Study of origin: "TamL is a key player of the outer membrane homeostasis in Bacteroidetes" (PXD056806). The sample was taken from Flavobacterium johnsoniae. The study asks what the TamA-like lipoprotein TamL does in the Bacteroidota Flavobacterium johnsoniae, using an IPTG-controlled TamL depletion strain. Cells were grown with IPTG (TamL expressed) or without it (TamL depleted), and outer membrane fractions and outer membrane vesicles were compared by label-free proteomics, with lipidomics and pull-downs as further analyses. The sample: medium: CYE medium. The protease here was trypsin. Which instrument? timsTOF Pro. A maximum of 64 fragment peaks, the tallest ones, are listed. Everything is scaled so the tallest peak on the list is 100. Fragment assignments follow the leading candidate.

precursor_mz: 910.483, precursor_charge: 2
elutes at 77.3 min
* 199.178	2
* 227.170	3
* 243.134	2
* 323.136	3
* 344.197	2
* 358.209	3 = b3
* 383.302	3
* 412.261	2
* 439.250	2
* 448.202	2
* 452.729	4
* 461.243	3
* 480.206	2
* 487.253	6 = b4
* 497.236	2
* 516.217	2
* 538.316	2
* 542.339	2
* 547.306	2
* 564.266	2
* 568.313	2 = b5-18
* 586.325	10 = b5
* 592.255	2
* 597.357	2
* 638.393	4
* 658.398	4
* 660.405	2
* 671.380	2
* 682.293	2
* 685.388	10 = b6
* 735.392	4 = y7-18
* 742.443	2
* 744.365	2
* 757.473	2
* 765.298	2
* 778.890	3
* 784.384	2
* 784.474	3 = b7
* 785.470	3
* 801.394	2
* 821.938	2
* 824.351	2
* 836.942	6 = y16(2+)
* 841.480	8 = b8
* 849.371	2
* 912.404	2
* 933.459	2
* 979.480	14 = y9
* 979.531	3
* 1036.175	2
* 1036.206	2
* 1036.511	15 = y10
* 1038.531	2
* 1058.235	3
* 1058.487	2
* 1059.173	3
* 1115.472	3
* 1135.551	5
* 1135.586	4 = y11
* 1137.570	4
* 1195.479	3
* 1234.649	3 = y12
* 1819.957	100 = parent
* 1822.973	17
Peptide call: FPIEVVVGPEFVTGSSR
Match confidence: fairly high, 90%
Modified residues: none | Molecular formula: C84H130N20O25 | Theoretical neutral mass: 1818.9516 Da | Matched intensity: 58% | Bonds covered: 7 of 16 | Protein: N-acetylmuramic acid 6-phosphate etherase (murQ, A0A1M5P4X9) | Neutral mass: 1818.951 Da | Order taken from the database: P2-I3, P9-R17